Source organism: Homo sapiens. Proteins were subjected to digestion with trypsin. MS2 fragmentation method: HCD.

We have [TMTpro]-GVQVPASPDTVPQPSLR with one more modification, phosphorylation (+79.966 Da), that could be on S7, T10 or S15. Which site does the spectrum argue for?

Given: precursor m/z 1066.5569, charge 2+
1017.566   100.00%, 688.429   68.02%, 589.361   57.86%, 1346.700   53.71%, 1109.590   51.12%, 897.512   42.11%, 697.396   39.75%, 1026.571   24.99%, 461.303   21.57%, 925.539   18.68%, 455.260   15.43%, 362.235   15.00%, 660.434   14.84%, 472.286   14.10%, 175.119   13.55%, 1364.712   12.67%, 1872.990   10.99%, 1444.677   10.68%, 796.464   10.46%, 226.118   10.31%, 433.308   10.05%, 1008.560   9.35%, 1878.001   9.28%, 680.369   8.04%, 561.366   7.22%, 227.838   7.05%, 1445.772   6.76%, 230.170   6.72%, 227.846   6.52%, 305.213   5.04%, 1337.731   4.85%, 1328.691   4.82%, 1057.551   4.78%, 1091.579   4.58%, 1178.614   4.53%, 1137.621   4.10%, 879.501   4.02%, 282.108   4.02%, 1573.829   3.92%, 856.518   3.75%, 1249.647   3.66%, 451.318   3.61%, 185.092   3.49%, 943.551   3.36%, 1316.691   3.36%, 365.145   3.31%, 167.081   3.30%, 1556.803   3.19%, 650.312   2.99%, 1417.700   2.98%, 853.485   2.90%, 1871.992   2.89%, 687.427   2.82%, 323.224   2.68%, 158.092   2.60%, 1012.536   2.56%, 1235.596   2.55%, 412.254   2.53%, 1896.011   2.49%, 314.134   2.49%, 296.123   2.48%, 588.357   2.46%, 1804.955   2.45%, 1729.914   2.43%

On the basis of y8 at 897.512, y9 at 1012.536 and y10 at 1109.590, the site that fits is S7, not T10. Compatible with y6 at 697.396, y8 at 897.512 and y10 at 1109.590: S7. Not compatible: S15. S7 bears the modification, and the peptide is [TMTpro]-GVQVPAS[Phospho]PDTVPQPSLR.

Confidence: firm
Annotation: y1-NH3 158.09, PS-H2O internal 167.08, y1 175.12, PS internal 185.09, PQ internal 226.12, PDT-H2O internal 296.12, tag ion 305.21, PDT internal 314.13, b1 362.24, a2 433.31, y4-NH3 455.26, b2 461.30, y4 472.29, a3 561.37, b3 589.36, a4 660.43, y6-NH3 680.37, b4 688.43, y6 697.40, y7 796.46, b6 856.52, y8-H2O 879.50, y8 897.51, b7-H3PO4 925.54, y9 1012.54, p-H3PO4++ 1017.57, p-H2O++ 1057.55, y10-H2O 1091.58, y10 1109.59, b9-H3PO4 1137.62, y11-H3PO4 1178.61, b9 1235.60, y12-H3PO4 1249.65, b11-H3PO4 1337.73, y13-H3PO4 1346.70, b11-H2O 1417.70, y13 1444.68, y14-H3PO4 1445.77, y15-H3PO4 1573.83